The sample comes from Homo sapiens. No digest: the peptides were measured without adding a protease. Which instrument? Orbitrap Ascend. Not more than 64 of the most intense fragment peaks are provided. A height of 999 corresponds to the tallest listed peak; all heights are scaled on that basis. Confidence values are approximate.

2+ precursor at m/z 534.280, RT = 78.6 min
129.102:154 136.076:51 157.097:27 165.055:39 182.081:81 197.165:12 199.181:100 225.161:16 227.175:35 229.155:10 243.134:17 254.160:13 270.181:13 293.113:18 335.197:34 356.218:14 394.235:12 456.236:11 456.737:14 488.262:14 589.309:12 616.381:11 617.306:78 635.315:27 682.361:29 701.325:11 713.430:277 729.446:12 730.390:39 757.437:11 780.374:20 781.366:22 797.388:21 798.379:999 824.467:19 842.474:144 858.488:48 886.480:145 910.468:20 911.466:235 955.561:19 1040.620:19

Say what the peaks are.
mz,ion
182.081,y1+
701.325,y5+
798.379,y6+
911.466,y7+
456.236,y7++
157.097,b2+
270.181,b3+
757.437,b7+
886.480,b8+
293.113,y2-H2O+
780.374,y6-H2O+
129.102,a2+
729.446,a7+
858.488,a8+
254.160,int. PR
488.262,int. PRSF
617.306,int. PRSFE
136.076,immonium Y

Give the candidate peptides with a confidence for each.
{"GVIPRSFEY": 0.99}

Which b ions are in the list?
b2, b3, b7 and b8.

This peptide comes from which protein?
Kinesin-like protein KIF15 (KIF15, Q9NS87), residues 134 to 142.

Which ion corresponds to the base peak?
Peak m/z 798.379 -> y6+: the last 6 residues (PRSFEY), charge 1+.

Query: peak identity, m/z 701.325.
m/z 701.325 = y5+; the last 5 residues (RSFEY), charge 1+.